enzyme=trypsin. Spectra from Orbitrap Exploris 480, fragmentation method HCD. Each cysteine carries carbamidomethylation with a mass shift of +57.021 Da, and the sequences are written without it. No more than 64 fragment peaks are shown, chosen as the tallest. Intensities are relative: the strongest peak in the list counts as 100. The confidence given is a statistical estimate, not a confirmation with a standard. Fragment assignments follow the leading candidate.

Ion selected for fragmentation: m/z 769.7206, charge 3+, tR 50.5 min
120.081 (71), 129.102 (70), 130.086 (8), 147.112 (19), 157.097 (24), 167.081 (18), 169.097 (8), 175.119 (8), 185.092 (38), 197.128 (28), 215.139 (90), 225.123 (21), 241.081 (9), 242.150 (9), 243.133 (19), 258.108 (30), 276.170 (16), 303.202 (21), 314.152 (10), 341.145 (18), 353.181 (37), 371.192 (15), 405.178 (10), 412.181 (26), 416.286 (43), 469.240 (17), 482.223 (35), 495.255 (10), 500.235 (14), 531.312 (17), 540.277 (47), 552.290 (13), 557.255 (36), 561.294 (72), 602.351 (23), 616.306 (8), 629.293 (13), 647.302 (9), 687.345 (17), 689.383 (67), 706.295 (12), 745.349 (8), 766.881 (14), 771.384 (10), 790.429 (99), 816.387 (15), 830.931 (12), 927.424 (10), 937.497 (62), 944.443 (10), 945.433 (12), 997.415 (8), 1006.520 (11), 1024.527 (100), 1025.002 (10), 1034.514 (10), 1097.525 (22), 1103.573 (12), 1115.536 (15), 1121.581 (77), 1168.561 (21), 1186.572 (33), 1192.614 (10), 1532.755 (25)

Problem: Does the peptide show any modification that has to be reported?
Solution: No, nothing to report.

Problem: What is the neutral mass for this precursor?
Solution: 2306.140 Da, found by subtracting 1.00728 from the m/z and multiplying the difference by 3.

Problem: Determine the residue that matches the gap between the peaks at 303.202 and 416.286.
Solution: The peaks are 113.084 apart, matching leucine or isoleucine (L/I) with residue mass 113.084.

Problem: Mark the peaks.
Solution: y1 (147.112); y3 (303.202); y4 (416.286); y5 (531.312); y6 (602.351); y7 (689.383); y8 (790.429); y9 (937.497); y10 (1024.527); y11 (1121.581); y11^2 (561.294); y12 (1192.614); y16 (1532.755); y16^2 (766.881); y17^2 (830.931); b2 (243.133); b3 (371.192); b4 (500.235); b5 (647.302); b10 (1115.536); b11 (1186.572); y1-H2O (129.102); y1-NH3 (130.086); y10-H2O (1006.520); y11-H2O (1103.573); y11-H2O^2 (552.290); b2-H2O (225.123); b3-H2O (353.181); b4-H2O (482.223); b5-H2O (629.293); b10-H2O (1097.525); b11-H2O (1168.561); a2 (215.139); int(GV) (157.097); int(PS-H2O) (167.081); int(PA) (169.097); int(PS) (185.092); int(LQ) (242.150); int(QE) (258.108); int(FK) (276.170); int(PAGD) (341.145); int(QEF) (405.178); int(PAGDA) (412.181); F immonium (120.081)

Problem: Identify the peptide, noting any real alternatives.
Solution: ELQEFKPAGDAPSFTSADLGVK
Reliability: near certain, 99%

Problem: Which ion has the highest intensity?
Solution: The annotation at m/z 1024.527 is y10, which stands for the last 10 residues (SFTSADLGVK), charge 1+.

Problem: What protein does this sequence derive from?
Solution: Cysteine proteinase inhibitor (GLYMA_13G189500, I1M0K3, Glycine max), residues 129 to 150 (other genes whose proteins hold it: 1).

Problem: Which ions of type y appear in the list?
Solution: y1, y3, y4, y5, y6, y7, y8, y9, y10, y11, y12, y16 and y17.

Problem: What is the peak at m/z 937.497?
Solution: m/z 937.497 is identified as y9, representing the last 9 residues (FTSADLGVK), charge 1+.